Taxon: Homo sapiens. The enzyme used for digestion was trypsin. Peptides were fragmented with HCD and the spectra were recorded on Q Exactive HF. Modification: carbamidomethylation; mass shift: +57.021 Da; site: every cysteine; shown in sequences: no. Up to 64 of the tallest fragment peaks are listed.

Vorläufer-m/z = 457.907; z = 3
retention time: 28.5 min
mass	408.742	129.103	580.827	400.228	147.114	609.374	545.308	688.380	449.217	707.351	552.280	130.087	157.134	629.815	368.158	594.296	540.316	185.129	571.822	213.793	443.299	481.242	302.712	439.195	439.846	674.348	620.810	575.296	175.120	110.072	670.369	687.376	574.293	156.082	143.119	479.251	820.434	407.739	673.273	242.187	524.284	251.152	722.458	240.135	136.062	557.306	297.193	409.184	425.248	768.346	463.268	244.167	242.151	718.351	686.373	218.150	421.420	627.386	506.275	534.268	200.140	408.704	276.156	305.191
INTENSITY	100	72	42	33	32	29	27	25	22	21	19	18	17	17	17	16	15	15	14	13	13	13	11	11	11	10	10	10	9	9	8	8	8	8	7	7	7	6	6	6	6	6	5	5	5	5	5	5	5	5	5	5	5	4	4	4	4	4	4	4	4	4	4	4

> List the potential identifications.
IATEHIPS[Phospho]PAKK
Confidence: secure

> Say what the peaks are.
110.072 [immonium H]; 129.103 [y1-H2O]; 130.087 [y1-NH3]; 147.114 [y1]; 157.134 [a2]; 185.129 [b2]; 297.193 [internal PAK]; 305.191 [y6-H3PO4^2]; 368.158 [internal TEH]; 425.248 [precursor-H3PO4^3]; 439.195 [internal ATEH]; 443.299 [y4]; 479.251 [y8^2]; 481.242 [internal TEHI]; 524.284 [a5]; 534.268 [b5-H2O]; 545.308 [y10-H3PO4^2]; 552.280 [b5]; 580.827 [y11-H3PO4^2]; 594.296 [y10^2]; 609.374 [y6-H3PO4]; 620.810 [y11-H2O^2]; 629.815 [y11^2]; 707.351 [y6]; 722.458 [y7-H3PO4]; 820.434 [y7]